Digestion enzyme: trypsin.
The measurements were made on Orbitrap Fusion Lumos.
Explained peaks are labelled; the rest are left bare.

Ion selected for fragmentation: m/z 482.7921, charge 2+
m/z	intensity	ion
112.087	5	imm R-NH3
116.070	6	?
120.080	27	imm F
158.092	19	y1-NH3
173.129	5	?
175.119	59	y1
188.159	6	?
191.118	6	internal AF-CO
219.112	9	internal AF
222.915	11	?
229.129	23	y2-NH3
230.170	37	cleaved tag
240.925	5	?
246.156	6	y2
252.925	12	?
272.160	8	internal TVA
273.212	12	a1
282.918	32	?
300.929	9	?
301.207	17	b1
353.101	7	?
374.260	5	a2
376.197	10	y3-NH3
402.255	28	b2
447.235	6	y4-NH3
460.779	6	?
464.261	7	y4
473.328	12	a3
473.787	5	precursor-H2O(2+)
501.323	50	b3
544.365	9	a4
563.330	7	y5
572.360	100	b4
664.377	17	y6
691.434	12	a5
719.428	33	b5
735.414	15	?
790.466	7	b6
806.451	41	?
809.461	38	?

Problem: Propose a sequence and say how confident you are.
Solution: [+229.1629]-ATVAFAR [99%]

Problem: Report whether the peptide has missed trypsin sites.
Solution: Missed sites: 0.

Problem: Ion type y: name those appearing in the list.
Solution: y1, y2, y4, y5 and y6.

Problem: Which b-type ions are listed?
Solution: b1, b2, b3, b4, b5 and b6.

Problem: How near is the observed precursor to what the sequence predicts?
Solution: That is an error of -0.8 ppm, since the calculated m/z is 482.7925.